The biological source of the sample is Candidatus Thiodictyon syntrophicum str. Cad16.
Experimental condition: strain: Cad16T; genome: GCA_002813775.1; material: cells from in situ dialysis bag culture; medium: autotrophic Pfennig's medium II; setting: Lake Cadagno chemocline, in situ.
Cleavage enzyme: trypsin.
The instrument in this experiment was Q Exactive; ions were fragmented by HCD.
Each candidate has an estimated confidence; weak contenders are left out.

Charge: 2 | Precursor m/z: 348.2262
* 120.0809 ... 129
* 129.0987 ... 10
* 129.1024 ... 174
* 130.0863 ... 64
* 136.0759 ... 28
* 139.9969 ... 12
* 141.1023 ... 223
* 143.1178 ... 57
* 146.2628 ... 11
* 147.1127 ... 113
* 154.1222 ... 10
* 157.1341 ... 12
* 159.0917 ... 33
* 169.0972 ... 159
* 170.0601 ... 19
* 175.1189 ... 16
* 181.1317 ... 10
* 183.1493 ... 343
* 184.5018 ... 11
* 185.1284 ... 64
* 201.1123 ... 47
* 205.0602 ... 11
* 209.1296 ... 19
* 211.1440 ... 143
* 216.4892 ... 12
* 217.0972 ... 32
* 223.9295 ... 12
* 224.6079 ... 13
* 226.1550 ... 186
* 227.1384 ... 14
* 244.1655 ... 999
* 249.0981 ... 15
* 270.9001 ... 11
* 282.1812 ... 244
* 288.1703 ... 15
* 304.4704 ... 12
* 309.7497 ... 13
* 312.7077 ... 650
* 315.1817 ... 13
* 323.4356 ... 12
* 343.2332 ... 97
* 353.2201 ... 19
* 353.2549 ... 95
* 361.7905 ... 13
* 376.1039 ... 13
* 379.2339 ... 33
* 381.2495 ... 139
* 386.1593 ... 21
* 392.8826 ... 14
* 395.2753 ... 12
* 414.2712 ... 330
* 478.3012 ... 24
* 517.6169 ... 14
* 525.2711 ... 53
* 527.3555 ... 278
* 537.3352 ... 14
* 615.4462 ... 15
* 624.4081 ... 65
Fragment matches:
y1 +K: 147.1127
y2 +P: 244.1655
y3 +V: 343.2332
y4 +A: 414.2712
y5 +I: 527.3555
y6 +P: 624.4081
y6^2: 312.7077
b2 +AP: 169.0972
b3 +I: 282.1812
b4 +A: 353.2201
y1-H2O: 129.1024
y1-NH3: 130.0863
y2-H2O: 226.1550
y2-NH3: 227.1384
a2: 141.1023
internal-IA-CO: 157.1341
internal-PI-CO: 183.1493
internal-IA: 185.1284
internal-PI: 211.1440
internal-PIAV: 381.2495
internal-PIAVP: 478.3012
Peptide candidates:
  APIAVPK (99%)
Modified residues: none
Chemical formula: C33H58N8O8
Precursor error: +0.1 ppm
Intensity explained: 83%
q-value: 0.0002
Protein: Large ribosomal subunit protein uL6 (rplF, A0A2K8UDL0)
Precursor neutral mass: 694.438 Da